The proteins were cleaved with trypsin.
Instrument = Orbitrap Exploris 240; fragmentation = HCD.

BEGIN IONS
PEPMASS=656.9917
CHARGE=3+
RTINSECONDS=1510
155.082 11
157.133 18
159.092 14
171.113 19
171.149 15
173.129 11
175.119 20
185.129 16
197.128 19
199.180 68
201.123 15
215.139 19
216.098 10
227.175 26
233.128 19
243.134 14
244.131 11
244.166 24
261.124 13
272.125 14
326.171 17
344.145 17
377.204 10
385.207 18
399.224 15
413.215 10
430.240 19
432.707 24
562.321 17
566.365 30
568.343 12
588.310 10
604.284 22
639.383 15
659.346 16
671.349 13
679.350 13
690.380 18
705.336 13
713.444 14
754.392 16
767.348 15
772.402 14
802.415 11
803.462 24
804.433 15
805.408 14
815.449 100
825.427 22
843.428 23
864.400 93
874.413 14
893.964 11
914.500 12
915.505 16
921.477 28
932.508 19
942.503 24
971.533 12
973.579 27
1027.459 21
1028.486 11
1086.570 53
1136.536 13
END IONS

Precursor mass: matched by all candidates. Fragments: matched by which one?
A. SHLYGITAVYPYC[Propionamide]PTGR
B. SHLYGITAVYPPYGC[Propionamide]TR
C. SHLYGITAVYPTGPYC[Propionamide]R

Result: A, SHLYGITAVYPYC[Propionamide]PTGR. Matched b and y ion counts: 11 for A, 9 for B and 9 for C.

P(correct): 99%
Fragment matches: 175.119 -> y1; 430.240 -> y4; 604.284 -> y5; 767.348 -> y6; 864.400 -> y7; 432.707 -> y7++; 1027.459 -> y8; 671.349 -> b6; 772.402 -> b7; 843.428 -> b8; 942.503 -> b9; 413.215 -> y4-NH3; 754.392 -> b7-H2O; 825.427 -> b8-H2O; 914.500 -> a9
Another precursor seems to contribute: IIDGVPVEITEK, charge 2, m/z 656.87; its peaks: 227.175 -> b2; 377.204 -> y3; 399.224 -> b4; 815.449 -> y7; 971.533 -> y9; 1086.570 -> y10